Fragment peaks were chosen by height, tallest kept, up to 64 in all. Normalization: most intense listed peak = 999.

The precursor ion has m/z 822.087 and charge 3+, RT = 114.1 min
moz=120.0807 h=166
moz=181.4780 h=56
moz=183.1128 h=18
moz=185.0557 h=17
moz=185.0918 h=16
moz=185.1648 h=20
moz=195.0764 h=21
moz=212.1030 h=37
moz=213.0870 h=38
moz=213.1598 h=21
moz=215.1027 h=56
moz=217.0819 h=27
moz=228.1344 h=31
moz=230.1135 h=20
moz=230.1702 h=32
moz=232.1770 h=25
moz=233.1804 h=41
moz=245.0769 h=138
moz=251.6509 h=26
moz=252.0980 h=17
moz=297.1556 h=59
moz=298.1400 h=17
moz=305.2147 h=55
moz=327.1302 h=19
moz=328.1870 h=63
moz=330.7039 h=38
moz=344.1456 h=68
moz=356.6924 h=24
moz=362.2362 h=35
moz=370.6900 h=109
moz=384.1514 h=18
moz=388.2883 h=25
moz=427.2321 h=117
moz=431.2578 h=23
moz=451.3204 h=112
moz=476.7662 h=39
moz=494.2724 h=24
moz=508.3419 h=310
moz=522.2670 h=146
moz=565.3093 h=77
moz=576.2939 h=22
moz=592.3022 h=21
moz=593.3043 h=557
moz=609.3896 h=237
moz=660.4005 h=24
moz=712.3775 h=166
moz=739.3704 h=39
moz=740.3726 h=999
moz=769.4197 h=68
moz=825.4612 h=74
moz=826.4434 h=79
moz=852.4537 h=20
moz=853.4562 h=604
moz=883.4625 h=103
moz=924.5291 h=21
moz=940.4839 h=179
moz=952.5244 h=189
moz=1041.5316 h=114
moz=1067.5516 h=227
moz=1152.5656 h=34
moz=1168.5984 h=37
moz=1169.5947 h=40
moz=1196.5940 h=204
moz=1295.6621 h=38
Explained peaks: y1 451.3204, y2 508.3419, y3 609.3896, y4 769.4197, y5 826.4434, y6 883.4625, y7 940.4839, y8 1041.5316, y9 1169.5947, b1 362.2362, b2 522.2670, b3 593.3043, b4 740.3726, b5 853.4562, b6 952.5244, b7 1067.5516, b8 1196.5940, b9 1295.6621, y9-NH3 1152.5656, y9-H2O(2+) 576.2939, a2 494.2724, a3 565.3093, a4 712.3775, a5 825.4612, a6 924.5291, a8 1168.5984, internal LV-CO 185.1648, internal QT-H2O 212.1030, internal LV 213.1598, internal VD 215.1027, internal DE-CO 217.0819, internal VQ 228.1344, internal QT 230.1135, internal DE 245.0769, internal LVD 328.1870, internal VDE 344.1456, imm. F 120.0807, intact tag 305.2147
Top candidate: (+304.21)-GC(+57.02)AFLVDEVQTGGGC(+57.02)TGK(+304.21) [0.99]
PTMs: a TMTpro tag on the N-terminus, carbamidomethylation on C2, carbamidomethylation on C15 and a TMTpro tag on K18
Formula: C92[13C]14H172N24[15N]4O34S2
Calculated mass: 2463.2383 Da
Intensity explained: 86%
Backbone bonds with an ion: 17 of 17
Neutral mass: 2463.239 Da
Termini: one end was not made by the enzyme

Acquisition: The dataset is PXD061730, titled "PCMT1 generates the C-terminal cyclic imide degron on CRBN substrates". The study's record names Homo sapiens and Mus musculus. Recorded for this sample: run type: fraction series; material: hippocampus; tmt channels: wild type and Crbn knockout mice (4 each); fraction: 7. Protease: trypsin. Recorded with HCD fragmentation (instrument: Orbitrap Eclipse).